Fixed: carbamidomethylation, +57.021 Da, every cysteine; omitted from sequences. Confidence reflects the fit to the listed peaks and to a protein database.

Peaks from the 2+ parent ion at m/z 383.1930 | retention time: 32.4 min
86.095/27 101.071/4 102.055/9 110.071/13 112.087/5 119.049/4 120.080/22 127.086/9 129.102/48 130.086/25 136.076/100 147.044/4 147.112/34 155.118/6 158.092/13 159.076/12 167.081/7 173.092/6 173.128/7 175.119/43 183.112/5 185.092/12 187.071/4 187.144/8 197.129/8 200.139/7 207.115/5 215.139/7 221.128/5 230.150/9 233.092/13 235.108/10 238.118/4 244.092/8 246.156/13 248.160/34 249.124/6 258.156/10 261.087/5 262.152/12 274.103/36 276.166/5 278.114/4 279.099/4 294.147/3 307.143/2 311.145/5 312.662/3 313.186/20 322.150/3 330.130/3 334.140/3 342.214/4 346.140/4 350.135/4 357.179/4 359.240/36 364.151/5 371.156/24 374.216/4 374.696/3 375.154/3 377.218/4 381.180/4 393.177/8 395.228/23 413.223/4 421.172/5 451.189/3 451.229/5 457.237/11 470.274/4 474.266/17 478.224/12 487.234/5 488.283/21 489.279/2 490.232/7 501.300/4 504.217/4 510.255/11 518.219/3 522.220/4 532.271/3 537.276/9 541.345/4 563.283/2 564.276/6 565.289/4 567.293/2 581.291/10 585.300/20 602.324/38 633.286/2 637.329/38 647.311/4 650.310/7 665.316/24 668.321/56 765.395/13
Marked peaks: {"147.11": "y1", "248.16": "y2", "395.23": "y3", "510.26": "y4", "581.29": "y5", "668.32": "y6", "185.09": "b2", "371.16": "b4", "518.22": "b5", "129.10": "y1-H2O", "130.09": "y1-NH3", "230.15": "y2-H2O", "377.22": "y3-H2O", "563.28": "y5-H2O", "650.31": "y6-H2O", "167.08": "b2-H2O", "238.12": "b3-H2O", "490.23": "a5", "274.10": "internal SAD", "334.14": "internal ADF", "346.14": "internal DFT-H2O", "364.15": "internal DFT", "421.17": "internal SADF", "120.08": "imm. F"}
Top candidate: PSADFTK
Match confidence: confident, 99%
Next best: none close
Calculated monoisotopic mass: 764.3705 Da | Error: +1.3 ppm | Intensity explained: 34% | From protein: Superoxide dismutase (g.24688, A0A1B6FT12) | Residues: 108-114 | Order not shown by the fragments: none

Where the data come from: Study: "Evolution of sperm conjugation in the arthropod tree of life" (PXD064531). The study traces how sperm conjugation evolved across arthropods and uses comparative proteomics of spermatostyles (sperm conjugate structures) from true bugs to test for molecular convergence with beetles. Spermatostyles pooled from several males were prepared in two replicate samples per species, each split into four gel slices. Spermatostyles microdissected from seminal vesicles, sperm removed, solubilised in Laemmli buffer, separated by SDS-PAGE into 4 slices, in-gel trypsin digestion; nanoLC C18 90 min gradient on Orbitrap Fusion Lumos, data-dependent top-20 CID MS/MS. Sample conditions: organism: Cuerna striata; material: spermatostyles (pooled from several males); extract: SDS-PAGE gel slice, in-gel tryptic digest; fraction: gel slice 3. enzyme=trypsin. Note that the instrument was Orbitrap Fusion Lumos.